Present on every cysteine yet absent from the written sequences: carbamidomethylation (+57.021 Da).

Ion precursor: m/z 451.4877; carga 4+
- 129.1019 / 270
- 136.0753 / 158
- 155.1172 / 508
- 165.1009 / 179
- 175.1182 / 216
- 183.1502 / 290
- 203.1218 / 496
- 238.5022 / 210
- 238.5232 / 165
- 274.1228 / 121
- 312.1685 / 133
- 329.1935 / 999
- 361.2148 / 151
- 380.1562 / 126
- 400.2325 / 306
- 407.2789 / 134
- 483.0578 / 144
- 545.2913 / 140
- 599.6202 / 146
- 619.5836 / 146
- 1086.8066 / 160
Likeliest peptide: VMPICLPSKDYVAPGR - 0.90
Theoretical neutral mass: 1801.9219 Da
Error: -0.1 ppm
Share of listed intensity explained: 53%
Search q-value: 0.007
Taxon: Rattus norvegicus
Measured neutral mass: 1801.922 Da
Order taken from the database: V1-L6, P7-V12, P14-G15
Assignments: imm Y at 136.0753, y3²⁺ at 165.1009, y1 at 175.1182, a2 at 203.1218, int(IC) at 274.1228, y3-NH3 at 312.1685, y3 at 329.1935, y4 at 400.2325, y10²⁺ at 545.2913

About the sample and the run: The sample was sourced from Rattus norvegicus. Conditions of this sample: treatment: vehicle (DMSO); dose: 0 µM (1% DMSO); time: 24 h. Digestion was done with trypsin. Spectra from Q Exactive.